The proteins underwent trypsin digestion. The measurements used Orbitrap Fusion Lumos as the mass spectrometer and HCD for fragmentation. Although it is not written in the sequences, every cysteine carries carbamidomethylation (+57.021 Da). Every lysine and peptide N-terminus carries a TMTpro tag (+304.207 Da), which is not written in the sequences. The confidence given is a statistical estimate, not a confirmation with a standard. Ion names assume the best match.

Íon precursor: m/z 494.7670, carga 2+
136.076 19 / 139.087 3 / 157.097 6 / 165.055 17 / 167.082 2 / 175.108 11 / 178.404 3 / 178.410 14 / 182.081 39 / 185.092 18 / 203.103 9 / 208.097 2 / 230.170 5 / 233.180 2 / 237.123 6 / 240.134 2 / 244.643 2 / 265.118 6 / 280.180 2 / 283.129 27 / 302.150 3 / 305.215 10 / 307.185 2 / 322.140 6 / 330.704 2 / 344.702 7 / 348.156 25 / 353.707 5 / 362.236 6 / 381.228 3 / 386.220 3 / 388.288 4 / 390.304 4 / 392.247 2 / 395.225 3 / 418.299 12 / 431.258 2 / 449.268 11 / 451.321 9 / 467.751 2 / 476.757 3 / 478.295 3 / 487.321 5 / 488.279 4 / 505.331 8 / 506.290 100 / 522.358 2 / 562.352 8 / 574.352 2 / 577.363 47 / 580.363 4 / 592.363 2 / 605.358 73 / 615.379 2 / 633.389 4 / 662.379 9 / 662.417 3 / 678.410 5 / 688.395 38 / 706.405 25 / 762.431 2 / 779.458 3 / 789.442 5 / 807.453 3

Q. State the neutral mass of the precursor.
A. 987.519 Da [(m/z − 1.00728) × 2].

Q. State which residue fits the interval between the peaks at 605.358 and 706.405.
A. The gap amounts to 101.047; the matching residue is threonine (T) at residue mass 101.048.

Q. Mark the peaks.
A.
y1 +Y: 182.081
y2 +T: 283.129
b1 +G: 362.236
b2 +S: 449.268
b3 +G: 506.290
b4 +V: 605.358
b5 +T: 706.405
b6 +T: 807.453
y2-H2O: 265.118
b2-H2O: 431.258
b3-H2O: 488.279
b5-H2O: 688.395
b6-H2O: 789.442
a3: 478.295
a4: 577.363
a5: 678.410
a6: 779.458
internal-GV: 157.097
internal-TT-CO: 175.108
internal-TT-H2O: 185.092
internal-TT: 203.103
immonium Y: 136.076
tag ion: 305.215

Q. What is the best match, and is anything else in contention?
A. GSGVTTY
Reliability: 99%

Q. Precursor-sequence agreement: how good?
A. The calculated value is m/z 494.7672, and the resulting error is -0.3 ppm.